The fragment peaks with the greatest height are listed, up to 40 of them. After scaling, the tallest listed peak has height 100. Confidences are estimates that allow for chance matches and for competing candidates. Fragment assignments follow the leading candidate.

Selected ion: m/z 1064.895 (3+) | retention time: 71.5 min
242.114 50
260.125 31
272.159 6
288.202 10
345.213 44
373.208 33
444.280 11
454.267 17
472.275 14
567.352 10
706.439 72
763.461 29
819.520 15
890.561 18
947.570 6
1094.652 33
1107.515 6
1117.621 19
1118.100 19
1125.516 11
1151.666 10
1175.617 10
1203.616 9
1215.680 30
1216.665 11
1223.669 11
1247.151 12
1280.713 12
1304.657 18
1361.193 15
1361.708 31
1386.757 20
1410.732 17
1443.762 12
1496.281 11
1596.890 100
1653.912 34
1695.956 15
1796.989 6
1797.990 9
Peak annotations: 288.20 (y2), 706.44 (y6), 819.52 (y7), 890.56 (y8), 1094.65 (y10), 1223.67 (y11), 1386.76 (y12), 1596.89 (y14), 1695.96 (y15), 1796.99 (y16), 1117.62 (y20^2), 1203.62 (y22^2), 1247.15 (y23^2), 1304.66 (y24^2), 1410.73 (y26^2), 260.13 (b3), 373.21 (b4), 472.28 (b5), 1361.19 (b26^2), 345.21 (y6-17^2), 242.11 (b3-18), 454.27 (b5-18), 567.35 (b6-18), 444.28 (a5), 272.16 (int. TGI), 1797.99 (y16 iso1)
Top candidate: TTGIVLDSGDGVSH(cam)TVPIYEGFALPHAILR [70%]
Observed mass: 3191.663 Da

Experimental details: The biological material was derived from Drosophila melanogaster. Experimental condition: material: flight muscle. The proteins had been digested by trypsin. Measured on Q Exactive HF (HCD).